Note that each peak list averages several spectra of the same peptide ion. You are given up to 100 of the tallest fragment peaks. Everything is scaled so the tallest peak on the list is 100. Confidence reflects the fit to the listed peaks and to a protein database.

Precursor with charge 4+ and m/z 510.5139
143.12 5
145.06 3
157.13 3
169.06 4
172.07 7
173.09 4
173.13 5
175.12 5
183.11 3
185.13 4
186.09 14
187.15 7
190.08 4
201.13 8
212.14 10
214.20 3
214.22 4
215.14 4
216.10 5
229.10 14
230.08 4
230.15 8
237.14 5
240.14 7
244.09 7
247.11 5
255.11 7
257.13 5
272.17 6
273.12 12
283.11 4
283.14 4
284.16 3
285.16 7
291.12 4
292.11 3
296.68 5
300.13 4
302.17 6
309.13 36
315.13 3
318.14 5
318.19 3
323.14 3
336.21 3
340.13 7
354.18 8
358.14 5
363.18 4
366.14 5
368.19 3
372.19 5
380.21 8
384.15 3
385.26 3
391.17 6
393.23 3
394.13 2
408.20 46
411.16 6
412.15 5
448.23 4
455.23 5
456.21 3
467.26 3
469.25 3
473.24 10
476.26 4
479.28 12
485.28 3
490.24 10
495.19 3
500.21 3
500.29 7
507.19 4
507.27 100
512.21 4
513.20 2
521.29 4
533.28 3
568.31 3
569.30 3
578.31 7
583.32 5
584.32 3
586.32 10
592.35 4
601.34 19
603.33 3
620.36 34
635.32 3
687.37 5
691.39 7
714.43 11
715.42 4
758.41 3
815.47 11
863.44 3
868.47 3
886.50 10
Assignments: 507.27 = b5, 408.20 = b4, 309.13 = b3, 620.36 = b6, 273.12 = GNT internal, 479.28 = a5, 490.24 = b5-NH3, 380.21 = a4, 244.09 = AGD internal, 255.11 = GNT-H2O internal, 691.39 = b7, 172.07 = b2, 285.16 = LGN internal, 391.17 = b4-NH3, 302.17 = b6-NH3 2+, 358.14 = GDGQ internal, 257.13 = GQA internal, 372.19 = GNTV internal, 291.12 = b3-H2O, 230.08 = GDG internal, 592.35 = a6, 603.33 = b6-NH3, 863.44 = b9, 292.11 = b3-NH3, 336.21 = HVV internal, 393.23 = GHVV internal
Proposed sequence: NGHVVIAGDGQATLGNTVMKG, probability 90%
Molecular formula: C85H143N27O29S; Intensity explained: 47%; Backbone bonds with an ion: 7 of 20; Species: Escherichia coli

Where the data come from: The sample was obtained from Escherichia coli. The method of fragmentation was HCD.